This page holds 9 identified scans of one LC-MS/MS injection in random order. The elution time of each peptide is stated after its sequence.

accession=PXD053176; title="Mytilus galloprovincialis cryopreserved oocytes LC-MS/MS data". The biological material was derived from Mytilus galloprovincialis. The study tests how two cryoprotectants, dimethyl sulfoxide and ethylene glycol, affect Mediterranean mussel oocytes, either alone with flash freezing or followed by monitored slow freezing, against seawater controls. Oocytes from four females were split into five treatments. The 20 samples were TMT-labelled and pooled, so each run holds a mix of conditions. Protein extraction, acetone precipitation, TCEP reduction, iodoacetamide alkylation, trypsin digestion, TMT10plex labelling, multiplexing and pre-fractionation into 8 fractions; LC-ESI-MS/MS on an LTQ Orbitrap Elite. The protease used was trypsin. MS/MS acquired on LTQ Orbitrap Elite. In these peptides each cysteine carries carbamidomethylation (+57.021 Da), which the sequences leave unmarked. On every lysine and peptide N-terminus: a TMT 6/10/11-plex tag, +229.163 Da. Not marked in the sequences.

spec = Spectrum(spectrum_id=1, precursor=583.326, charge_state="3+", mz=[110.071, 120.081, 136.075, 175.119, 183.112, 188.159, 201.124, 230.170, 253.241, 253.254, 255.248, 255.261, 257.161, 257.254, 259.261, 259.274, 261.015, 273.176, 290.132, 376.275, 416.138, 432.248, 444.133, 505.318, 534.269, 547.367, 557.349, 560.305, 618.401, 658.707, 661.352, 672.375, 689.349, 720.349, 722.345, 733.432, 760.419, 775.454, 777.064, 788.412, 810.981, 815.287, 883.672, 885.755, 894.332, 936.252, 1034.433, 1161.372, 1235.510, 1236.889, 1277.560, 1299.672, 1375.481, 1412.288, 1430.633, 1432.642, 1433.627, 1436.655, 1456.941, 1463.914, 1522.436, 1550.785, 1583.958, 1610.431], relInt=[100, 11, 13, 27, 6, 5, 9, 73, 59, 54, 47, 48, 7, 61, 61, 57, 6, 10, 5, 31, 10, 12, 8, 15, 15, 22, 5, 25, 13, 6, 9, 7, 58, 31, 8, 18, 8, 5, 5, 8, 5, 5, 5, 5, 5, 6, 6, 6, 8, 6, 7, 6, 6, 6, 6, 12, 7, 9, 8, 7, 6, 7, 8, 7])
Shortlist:
1) MAQEVQVDIEK | firm, 99%
Peak assignments:
230.17	tag ion
689.35	b4
376.28	y1
560.31	b3
733.43	y4
505.32	y2
618.40	y3
432.25	b2
661.35	a4
760.42	a5
788.41	b5
Elution time: 116.7 minutes

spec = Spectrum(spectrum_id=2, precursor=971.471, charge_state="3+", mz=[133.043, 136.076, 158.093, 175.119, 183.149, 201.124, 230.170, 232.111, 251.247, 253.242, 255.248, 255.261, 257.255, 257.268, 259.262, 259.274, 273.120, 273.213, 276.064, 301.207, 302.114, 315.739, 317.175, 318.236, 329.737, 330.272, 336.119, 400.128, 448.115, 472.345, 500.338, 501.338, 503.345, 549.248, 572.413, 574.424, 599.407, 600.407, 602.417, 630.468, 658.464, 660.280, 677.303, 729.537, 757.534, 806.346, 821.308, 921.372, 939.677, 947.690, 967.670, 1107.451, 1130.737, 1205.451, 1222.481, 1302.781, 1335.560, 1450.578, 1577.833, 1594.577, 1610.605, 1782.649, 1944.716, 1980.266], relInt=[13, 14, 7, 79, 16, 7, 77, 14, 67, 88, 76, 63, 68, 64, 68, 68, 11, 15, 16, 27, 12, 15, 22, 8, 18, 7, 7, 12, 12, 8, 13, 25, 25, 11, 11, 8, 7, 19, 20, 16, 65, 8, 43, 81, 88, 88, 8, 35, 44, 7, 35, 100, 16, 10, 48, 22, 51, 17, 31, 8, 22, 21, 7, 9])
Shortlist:
1) AKVPLYGDCDIDWDEQCVDR | firm, 99%
Peak assignments:
1107.45	y8
806.35	y6
757.53	b3
729.54	a3
175.12	y1
230.17	tag ion
658.46	b2
1335.56	y10
1222.48	y9
939.68	a5
677.30	y5
967.67	b5
921.37	y7
1577.83	b10
301.21	b1
1610.61	y12
1302.78	b8
329.74	b2^2
1450.58	y11
630.47	a2
1130.74	b6
276.06	int. DC
273.21	a1
136.08	Imm-Y
133.04	Imm-C(cam)
302.11	int. DW
448.12	int. GDCD
273.12	y2-17
549.25	y4
1205.45	y9-17
660.28	y5-17
158.09	y1-17
336.12	int. YGD
Elution time: 129.9 minutes

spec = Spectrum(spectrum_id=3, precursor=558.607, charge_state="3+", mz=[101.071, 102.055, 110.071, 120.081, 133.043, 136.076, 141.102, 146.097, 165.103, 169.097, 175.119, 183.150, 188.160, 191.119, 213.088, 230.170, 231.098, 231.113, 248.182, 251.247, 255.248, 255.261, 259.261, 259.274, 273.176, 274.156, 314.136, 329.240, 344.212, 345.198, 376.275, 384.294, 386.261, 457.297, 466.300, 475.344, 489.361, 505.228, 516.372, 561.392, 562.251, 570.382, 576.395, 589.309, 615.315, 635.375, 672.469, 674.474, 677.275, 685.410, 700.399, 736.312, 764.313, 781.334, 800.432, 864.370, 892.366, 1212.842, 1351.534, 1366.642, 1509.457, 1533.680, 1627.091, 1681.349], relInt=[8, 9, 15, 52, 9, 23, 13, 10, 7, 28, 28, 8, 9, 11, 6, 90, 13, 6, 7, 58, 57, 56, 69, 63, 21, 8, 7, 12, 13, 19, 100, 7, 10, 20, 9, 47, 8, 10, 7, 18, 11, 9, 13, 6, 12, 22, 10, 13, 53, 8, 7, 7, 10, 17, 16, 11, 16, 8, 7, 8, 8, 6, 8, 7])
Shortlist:
1) DCGDSQFCVK | firm, 99%
Peak assignments:
376.28	y1
230.17	tag ion
677.28	b4
120.08	Imm-F
475.34	y2
635.38	y3
345.20	b1
892.37	b6
864.37	a6
562.25	b3
505.23	b2
764.31	b5
133.04	Imm-C(cam)
101.07	Imm-Q
736.31	a5
Elution time: 92.8 minutes

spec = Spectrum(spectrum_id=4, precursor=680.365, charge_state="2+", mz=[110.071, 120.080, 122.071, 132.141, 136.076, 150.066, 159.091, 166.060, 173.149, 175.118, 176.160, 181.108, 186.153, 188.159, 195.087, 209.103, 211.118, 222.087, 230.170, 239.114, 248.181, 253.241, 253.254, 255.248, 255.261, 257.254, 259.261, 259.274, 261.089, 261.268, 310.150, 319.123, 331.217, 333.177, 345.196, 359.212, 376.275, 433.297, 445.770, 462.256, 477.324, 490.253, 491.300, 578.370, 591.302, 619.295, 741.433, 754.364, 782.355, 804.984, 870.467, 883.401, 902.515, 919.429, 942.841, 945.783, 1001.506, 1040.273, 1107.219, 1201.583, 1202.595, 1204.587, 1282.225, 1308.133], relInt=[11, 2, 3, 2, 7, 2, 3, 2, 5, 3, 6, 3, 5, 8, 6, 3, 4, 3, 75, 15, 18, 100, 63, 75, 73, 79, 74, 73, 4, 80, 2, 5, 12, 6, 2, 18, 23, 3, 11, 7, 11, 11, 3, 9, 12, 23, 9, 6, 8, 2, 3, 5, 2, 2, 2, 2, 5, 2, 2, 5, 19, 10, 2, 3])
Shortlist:
1) EMEYTTK | firm, 99%
Peak assignments:
230.17	tag ion
376.28	y1
619.30	b3
359.21	b1
331.22	a1
591.30	a3
477.32	y2
490.25	b2
741.43	y4
578.37	y3
782.36	b4
136.08	Imm-Y
462.26	a2
754.36	a4
883.40	b5
870.47	y5
Elution time: 81.9 minutes

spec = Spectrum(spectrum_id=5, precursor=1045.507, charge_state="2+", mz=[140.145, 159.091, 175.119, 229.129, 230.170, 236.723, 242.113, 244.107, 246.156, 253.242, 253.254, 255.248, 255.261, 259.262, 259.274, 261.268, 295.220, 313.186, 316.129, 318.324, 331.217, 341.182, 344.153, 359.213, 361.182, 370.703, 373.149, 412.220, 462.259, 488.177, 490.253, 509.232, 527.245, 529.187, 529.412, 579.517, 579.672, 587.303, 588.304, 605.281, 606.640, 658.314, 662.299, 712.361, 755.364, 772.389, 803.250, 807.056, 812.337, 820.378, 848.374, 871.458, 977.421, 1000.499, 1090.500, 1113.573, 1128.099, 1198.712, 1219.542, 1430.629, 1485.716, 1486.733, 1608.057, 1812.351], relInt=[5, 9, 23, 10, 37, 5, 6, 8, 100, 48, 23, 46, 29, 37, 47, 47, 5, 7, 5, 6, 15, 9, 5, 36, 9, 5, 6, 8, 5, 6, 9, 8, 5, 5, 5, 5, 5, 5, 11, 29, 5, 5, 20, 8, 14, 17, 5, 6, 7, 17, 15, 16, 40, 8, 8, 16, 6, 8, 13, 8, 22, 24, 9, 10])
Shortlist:
1) EMDGWEIEVPSGVADAR | firm, 99%
Peak assignments:
246.16	y2
977.42	b6
230.17	tag ion
359.21	b1
605.28	b3
175.12	y1
1485.72	y14
662.30	b4
820.38	a5
772.39	y8
871.46	y9
1113.57	y11
848.37	b5
331.22	a1
755.36	y8-17
1219.54	b8
588.30	y6
229.13	y2-17
490.25	b2
159.09	Imm-W
341.18	int. VPSG
361.18	y3
244.11	int. GW
1090.50	b7
1000.50	y10
373.15	int. GWE
488.18	int. DGWE
242.11	int. PSG
658.31	y7-17
462.26	a2
316.13	int. WE
527.25	int. PSGVAD
344.15	y3-17
Elution time: 150.6 minutes

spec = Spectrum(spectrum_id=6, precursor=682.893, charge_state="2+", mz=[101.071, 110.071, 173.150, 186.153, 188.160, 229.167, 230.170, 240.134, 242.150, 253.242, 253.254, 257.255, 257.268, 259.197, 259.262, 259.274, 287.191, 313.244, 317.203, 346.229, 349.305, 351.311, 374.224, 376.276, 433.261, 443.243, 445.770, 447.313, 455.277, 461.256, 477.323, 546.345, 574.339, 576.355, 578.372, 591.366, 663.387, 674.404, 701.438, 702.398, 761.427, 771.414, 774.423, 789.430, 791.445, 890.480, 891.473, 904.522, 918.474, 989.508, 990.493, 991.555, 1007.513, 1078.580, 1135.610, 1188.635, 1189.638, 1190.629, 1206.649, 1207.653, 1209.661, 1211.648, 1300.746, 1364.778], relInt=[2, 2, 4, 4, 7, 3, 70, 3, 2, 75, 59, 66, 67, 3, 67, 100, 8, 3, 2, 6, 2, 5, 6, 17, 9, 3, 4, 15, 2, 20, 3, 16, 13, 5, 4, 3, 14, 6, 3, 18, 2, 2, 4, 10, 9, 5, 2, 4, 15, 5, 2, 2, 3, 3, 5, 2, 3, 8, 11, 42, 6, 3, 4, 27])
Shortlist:
1) GSSLQSEAK | firm, 99%
Peak assignments:
230.17	tag ion
1364.78	p
461.26	b3
702.40	b5
376.28	y1
546.35	a4
447.31	y2
918.47	b7
663.39	y4
574.34	b4
789.43	b6
791.45	y5
433.26	a3
287.19	b1
674.40	a5
374.22	b2
346.23	a2
989.51	b8
576.36	y3
890.48	a7
904.52	y6
774.42	y5-17
259.20	a1
443.24	b3-18
991.56	y7
101.07	Imm-Q
771.41	b6-18
Elution time: 66.1 minutes

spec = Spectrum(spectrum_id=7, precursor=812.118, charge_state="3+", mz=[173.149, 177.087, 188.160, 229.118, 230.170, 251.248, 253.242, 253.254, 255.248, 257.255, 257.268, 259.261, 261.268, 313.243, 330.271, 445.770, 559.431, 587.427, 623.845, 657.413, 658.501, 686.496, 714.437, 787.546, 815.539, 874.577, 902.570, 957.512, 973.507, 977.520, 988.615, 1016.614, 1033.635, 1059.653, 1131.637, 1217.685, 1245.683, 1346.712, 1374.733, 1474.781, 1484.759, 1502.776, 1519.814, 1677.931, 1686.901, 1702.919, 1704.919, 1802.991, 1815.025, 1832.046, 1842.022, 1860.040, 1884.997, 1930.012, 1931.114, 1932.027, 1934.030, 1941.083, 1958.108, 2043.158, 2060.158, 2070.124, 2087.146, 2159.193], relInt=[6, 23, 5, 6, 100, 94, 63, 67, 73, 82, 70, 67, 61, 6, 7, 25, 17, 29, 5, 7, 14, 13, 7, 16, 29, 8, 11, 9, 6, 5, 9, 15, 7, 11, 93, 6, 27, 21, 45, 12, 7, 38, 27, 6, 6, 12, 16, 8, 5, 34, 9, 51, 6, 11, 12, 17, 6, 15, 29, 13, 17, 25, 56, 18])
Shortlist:
1) KVESNDNEQKVEAVSA | firm, 99%
Peak assignments:
230.17	tag ion
1131.64	b6
1860.04	b10
1374.73	b8
1502.78	b9
1832.05	a10
587.43	b1
815.54	b3
1245.68	b7
2070.12	b12-18
177.09	y2
2159.19	b13
559.43	a1
787.55	a3
1016.61	b5
1941.08	b11-18
658.50	a2
686.50	b2
1474.78	a9
902.57	b4
988.62	a5
1842.02	b10-18
874.58	a4
657.41	int. KVEA
714.44	int. EQKV
1217.69	a7
Elution time: 82.0 minutes

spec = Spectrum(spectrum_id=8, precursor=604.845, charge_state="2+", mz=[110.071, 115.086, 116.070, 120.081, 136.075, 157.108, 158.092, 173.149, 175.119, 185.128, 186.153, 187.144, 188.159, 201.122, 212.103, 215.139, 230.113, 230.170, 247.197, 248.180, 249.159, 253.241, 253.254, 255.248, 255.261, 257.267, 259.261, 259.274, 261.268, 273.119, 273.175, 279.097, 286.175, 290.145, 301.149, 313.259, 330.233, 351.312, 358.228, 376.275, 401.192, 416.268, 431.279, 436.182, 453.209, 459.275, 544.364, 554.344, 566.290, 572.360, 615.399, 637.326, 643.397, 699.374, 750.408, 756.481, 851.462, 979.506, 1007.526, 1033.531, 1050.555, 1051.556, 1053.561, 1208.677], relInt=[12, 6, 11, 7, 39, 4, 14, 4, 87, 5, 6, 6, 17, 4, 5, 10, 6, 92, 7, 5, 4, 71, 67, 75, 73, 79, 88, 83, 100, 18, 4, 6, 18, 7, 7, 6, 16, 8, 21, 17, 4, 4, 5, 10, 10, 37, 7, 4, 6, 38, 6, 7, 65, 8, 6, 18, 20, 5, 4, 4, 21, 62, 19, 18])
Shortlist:
1) QTLAIYDR | firm, 99%
Peak assignments:
230.17	tag ion
175.12	y1
643.40	b4
136.08	Imm-Y
572.36	b3
459.28	b2
358.23	b1
851.46	y7
756.48	b5
1208.68	p
273.12	y2-17
286.18	int. TLA
330.23	a1
158.09	y1-17
436.18	y3-17
453.21	y3
290.15	y2
637.33	y5
544.36	a3
615.40	a4
566.29	y4
750.41	y6
431.28	a2
157.11	y1-18
554.34	b3-18
Elution time: 90.8 minutes

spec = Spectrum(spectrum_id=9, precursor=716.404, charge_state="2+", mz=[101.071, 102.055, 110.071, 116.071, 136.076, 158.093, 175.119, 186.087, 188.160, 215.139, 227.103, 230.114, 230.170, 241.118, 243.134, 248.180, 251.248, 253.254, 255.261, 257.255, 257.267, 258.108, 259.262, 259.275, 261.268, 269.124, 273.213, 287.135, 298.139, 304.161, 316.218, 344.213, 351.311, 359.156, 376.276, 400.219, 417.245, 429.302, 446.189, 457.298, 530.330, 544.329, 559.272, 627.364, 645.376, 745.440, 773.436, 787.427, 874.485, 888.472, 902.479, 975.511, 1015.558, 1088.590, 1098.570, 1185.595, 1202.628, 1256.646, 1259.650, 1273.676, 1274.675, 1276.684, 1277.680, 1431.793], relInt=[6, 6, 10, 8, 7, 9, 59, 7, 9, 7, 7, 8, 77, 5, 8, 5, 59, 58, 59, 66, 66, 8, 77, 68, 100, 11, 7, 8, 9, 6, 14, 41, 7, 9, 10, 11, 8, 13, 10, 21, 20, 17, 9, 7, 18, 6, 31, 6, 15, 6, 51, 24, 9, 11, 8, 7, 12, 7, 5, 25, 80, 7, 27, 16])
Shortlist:
1) NISTQEILER | firm, 99%
Peak assignments:
230.17	tag ion
175.12	y1
902.48	b6
344.21	b1
773.44	b5
975.51	y8
457.30	b2
530.33	y4
645.38	b4
544.33	b3
1431.79	p
874.49	a6
316.22	a1
429.30	a2
1088.59	y9
400.22	y3-17
446.19	int. STQE
1015.56	b7
359.16	int. TQE
158.09	y1-17
417.25	y3
287.14	y2-17
627.36	b4-18
888.47	y7
745.44	a5
787.43	y6
101.07	Imm-Q
102.06	Imm-E
304.16	y2
Elution time: 102.2 minutes